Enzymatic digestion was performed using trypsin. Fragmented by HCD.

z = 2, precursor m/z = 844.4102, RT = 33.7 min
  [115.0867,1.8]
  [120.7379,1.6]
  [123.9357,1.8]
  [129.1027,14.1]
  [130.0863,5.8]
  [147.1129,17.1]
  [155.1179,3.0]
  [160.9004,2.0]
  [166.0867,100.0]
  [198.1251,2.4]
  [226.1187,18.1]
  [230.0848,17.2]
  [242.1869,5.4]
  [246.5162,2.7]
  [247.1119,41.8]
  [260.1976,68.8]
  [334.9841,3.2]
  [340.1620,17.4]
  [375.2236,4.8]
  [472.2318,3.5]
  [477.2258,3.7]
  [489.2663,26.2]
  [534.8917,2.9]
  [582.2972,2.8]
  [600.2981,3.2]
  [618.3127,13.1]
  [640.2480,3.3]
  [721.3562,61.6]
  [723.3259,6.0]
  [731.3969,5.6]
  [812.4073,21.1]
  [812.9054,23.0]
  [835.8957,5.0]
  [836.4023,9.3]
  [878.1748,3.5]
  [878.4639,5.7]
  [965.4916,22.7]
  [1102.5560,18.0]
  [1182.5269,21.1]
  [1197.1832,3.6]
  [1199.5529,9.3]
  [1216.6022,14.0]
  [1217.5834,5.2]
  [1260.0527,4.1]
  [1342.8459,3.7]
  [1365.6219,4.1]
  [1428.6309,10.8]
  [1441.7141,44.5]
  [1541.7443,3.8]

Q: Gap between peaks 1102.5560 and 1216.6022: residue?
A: The difference is 114.0462, which corresponds to asparagine (N), residue mass 114.0429.

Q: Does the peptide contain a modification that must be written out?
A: Yes. What should be reported: oxidation on M2.

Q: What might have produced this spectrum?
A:
#1 VM(+15.99)PQNHSFLENDLK - 99%

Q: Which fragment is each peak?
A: [(129.1027, "y1-H2O"), (130.0863, "y1-NH3"), (147.1129, "y1"), (198.1251, "int. PQ-CO"), (226.1187, "int. PQ"), (242.1869, "y2-H2O"), (247.1119, "b2"), (260.1976, "y2"), (340.1620, "int. PQN"), (375.2236, "y3"), (489.2663, "y4"), (600.2981, "y5-H2O"), (618.3127, "y5"), (721.3562, "y12++"), (723.3259, "b6"), (731.3969, "y6"), (812.4073, "p-CH4SO++"), (812.9054, "p-CH4SO++ iso1"), (835.8957, "p-NH3++"), (836.4023, "p-NH3++ iso1"), (878.4639, "y7"), (965.4916, "y8"), (1102.5560, "y9"), (1182.5269, "b10-NH3"), (1199.5529, "b10"), (1216.6022, "y10"), (1428.6309, "b12"), (1441.7141, "y12")]

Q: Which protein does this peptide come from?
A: ATPase PAAT (PAAT, Q9H8K7), residues 296 to 309.

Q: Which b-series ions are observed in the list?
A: b2, b6, b10 and b12.